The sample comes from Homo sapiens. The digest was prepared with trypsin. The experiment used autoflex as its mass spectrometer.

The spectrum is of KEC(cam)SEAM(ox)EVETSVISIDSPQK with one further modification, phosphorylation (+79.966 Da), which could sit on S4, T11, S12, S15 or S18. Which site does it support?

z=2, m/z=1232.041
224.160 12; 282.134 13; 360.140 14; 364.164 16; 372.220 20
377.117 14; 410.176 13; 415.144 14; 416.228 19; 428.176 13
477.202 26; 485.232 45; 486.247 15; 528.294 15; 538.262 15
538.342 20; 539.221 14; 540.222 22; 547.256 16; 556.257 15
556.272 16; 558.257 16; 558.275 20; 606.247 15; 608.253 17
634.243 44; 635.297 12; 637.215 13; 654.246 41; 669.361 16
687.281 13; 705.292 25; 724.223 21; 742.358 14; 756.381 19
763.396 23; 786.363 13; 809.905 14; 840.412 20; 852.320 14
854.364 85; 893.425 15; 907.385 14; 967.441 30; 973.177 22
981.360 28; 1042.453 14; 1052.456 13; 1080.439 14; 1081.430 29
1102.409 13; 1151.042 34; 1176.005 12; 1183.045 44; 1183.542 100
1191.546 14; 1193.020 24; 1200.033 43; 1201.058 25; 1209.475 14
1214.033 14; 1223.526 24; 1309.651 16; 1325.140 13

Agreement with y4 at 539.221 and y5 at 654.246 is found for S18 but not for S15. For y5 at 654.246, y7 at 854.364 and y8 at 967.441, S18 gives a match and placement on S12 gives none. The ions y5 at 654.246, y7 at 854.364 and y8 at 967.441 fit S18 and not T11. The modification is assigned to S18: KEC(cam)SEAM(ox)EVETSVISIDS(ph)PQK.

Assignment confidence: very strong
Peaks accounted for: 372.220 (y3), 528.294 (y10-H3PO4^2+), 539.221 (y4), 556.272 (y5-H3PO4), 634.243 (b5), 637.215 (y5-NH3), 654.246 (y5), 669.361 (y6-H3PO4), 687.281 (b6-H2O), 705.292 (b6), 756.381 (y7-H3PO4), 852.320 (b7), 854.364 (y7), 967.441 (y8), 981.360 (b8), 1080.439 (b9), 1183.045 (precursor-H3PO4^2+), 1183.542 (precursor-H3PO4^2+ iso1), 1200.033 (precursor-CH4SO^2+), 1209.475 (b10), 1223.526 (precursor-NH3^2+)